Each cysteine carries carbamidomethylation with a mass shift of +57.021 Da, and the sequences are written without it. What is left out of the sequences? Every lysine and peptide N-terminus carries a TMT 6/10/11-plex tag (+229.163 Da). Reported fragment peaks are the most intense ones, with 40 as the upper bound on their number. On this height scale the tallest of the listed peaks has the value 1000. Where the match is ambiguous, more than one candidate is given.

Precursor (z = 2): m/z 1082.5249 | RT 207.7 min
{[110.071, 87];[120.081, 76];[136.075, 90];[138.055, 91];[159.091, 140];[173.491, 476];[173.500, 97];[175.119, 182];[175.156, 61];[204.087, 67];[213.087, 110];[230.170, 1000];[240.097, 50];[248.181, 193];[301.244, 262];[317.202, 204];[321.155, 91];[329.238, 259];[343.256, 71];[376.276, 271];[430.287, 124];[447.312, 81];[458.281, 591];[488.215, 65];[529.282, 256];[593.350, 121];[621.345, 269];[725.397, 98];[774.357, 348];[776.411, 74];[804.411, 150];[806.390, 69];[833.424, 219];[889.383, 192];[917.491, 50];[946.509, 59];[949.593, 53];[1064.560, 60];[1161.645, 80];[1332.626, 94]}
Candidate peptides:
#1 VEYPDLTIDDSYWYR | 99%
Modified residues: only the fixed ones
Share of listed intensity explained: 59%
Measured neutral mass: 2163.035 Da
Stretches of unproven order: P4-D5, T7-D9, S11-Y14
Labelled peaks: immonium Y at 136.08; immonium W at 159.09; y1 at 175.12; internal PD at 213.09; intact tag at 230.17; a1 at 301.24; y2-NH3 at 321.16; b1 at 329.24; a2 at 430.29; b2 at 458.28; a3 at 593.35; b3 at 621.35; y5 at 774.36; b5 at 833.42; y6 at 889.38; b6 at 946.51

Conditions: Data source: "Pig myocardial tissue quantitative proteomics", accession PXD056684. The sample was prepared from Sus scrofa domesticus. Sample details: strain: Large White; material: myocardial tissue. Proteins were proteolysed with trypsin. Mass spectrometer: Orbitrap Fusion. Fragmentation method: HCD.